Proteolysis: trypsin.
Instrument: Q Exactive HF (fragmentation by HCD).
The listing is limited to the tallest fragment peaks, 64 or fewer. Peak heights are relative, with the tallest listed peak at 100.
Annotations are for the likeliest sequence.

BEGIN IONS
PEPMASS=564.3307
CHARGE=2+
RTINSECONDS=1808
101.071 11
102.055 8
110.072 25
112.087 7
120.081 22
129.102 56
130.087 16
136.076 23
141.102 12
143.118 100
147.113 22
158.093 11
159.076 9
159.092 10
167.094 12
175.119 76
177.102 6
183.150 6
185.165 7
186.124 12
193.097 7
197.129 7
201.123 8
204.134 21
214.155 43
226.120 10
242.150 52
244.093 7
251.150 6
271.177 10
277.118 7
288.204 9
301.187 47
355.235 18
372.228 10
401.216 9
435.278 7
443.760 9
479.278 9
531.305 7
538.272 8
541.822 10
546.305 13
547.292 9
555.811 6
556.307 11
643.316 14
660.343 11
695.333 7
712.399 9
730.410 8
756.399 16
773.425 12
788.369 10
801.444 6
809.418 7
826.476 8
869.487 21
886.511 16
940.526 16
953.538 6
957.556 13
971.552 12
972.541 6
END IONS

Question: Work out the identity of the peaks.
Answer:
- 175.12: y1+
- 531.31: y4+
- 660.34: y5+
- 773.43: y6+
- 886.51: y7+
- 443.76: y7++
- 957.56: y8+
- 479.28: y8++
- 242.15: b2+
- 355.24: b3+
- 953.54: b8+
- 158.09: y1-NH3+
- 643.32: y5-NH3+
- 756.40: y6-NH3+
- 869.49: y7-NH3+
- 940.53: y8-NH3+
- 143.12: a1+
- 214.16: a2+
- 102.06: imm E
- 112.09: imm R-NH3

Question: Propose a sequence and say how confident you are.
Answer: (cam)-IALLEEARR
Est. probability: 85%